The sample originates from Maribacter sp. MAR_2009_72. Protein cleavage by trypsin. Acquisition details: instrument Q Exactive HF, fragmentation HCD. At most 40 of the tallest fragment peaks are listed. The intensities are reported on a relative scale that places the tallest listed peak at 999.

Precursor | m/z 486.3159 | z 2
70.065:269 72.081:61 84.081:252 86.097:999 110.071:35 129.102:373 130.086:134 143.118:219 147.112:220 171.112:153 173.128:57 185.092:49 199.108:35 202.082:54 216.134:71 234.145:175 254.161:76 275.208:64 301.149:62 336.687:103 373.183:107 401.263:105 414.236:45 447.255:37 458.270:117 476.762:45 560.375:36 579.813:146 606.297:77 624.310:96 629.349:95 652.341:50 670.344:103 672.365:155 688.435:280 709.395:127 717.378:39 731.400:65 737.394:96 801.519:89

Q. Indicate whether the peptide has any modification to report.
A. No, none to report.

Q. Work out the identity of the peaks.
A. 147.112 y1 | 275.208 y2 | 560.375 y5 | 688.435 y7 | 801.519 y8 | 401.263 y8 2+ | 171.112 b2 | 129.102 y1-H2O | 130.086 y1-NH3 | 143.118 a2 | 301.149 internal-GATA | 84.081 immonium K-NH3 | 86.097 immonium L/I

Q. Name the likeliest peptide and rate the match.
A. GLIGATAIKK 99%

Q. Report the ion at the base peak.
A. The peak at m/z 86.097 is immonium L/I: the immonium ion of leucine or isoleucine.